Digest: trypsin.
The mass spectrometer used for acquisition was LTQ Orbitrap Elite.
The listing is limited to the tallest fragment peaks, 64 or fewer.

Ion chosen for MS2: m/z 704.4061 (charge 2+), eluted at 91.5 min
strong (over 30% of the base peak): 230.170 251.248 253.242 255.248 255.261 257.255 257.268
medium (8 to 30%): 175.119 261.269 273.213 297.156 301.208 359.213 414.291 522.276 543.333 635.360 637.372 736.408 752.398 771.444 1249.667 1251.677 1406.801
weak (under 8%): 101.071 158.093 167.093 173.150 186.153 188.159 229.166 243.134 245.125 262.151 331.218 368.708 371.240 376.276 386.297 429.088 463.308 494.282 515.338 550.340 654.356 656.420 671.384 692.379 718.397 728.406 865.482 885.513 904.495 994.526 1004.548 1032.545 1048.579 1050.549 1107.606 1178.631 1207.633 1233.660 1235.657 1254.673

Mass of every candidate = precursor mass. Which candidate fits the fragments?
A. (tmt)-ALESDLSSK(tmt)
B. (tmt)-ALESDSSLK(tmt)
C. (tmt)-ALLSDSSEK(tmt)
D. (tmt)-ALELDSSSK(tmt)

Option D, (tmt)-ALELDSSSK(tmt). Matched b and y ions: 10 for A, 8 for B, 6 for C and 14 for D.

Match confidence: secure, 99%
Peak labels: {"230.170": "whole tag", "273.213": "a1", "301.208": "b1", "376.276": "y1", "386.297": "a2", "414.291": "b2", "463.308": "y2", "515.338": "a3", "543.333": "b3", "550.340": "y3", "637.372": "y4", "656.420": "b4", "752.398": "y5", "771.444": "b5", "865.482": "y6", "994.526": "y7", "1004.548": "a8", "1032.545": "b8", "1107.606": "y8"}